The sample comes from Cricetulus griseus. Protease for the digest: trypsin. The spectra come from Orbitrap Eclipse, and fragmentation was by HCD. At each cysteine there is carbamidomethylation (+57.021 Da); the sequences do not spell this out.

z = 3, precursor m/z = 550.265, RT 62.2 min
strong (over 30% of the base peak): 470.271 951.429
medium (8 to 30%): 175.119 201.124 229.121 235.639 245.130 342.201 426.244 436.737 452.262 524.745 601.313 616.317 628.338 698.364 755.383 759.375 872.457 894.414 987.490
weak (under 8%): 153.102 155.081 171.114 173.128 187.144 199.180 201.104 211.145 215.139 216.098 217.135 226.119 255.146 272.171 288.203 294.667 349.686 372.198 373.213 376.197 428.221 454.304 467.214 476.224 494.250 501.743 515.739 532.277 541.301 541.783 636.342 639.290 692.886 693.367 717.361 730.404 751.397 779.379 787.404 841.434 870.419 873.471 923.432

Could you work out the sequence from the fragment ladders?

Precursor m/z 550.265, charge 3+, neutral mass 1647.773 Da.

y ladder (C-terminus first), start = water + proton (19.018):
y1 175.119: +156.101 = R
y2 272.171: +97.052 = P
y3 373.213: +101.042 = T
y4 470.271: +97.058 = P
y5 601.313: +131.042 = M
y6 698.364: +97.051 = P
y7 755.383: +57.019 = G
y8 870.419: +115.036 = D
Between the last y ion and the whole peptide (MH+): 778.36 = a gap that this step does not resolve

Reading from the N-terminal end, the b series starts at a proton (1.007):
b2 216.098: +215.091 = a gap that could be N + T, or Q + S
b3 372.198: +156.100 = R
b5 616.317: +244.119 = a gap that could be F + P, or L/I + M
b6 779.379: +163.062 = Y
b7 894.414: +115.035 = D
b8 951.429: +57.015 = G

Reading, N- to C-terminus: [gap 215.091]R[gap 244.119]YDGPMPTPR (unresolved stretches are given as masses).

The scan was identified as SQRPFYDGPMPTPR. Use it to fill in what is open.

- SQ: calculated 215.091, observed 215.091
- PF: calculated 244.121, observed 244.119
The whole peptide comes to 1647.783 Da, against 1647.773 measured.

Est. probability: 99%
Ion assignments: 470.271 (y4) | 951.429 (b8) | 894.414 (b7) | 698.364 (y6) | 601.313 (y5) | 235.639 (y4++) | 755.383 (y7) | 616.317 (b5) | 452.262 (y4-H2O) | 175.119 (y1) | 245.130 (internal PF) | 524.745 (b9++) | 217.135 (internal PF-CO) | 155.081 (internal GP) | 272.171 (y2) | 372.198 (b3) | 255.146 (y2-NH3) | 779.379 (b6) | 515.739 (b9-H2O++) | 870.419 (y8) | 476.224 (b8++) | 717.361 (y12++) | 216.098 (b2) | 349.686 (y6++) | 639.290 (y11++) | 467.214 (b8-H2O++) | 373.213 (y3) | 923.432 (a8)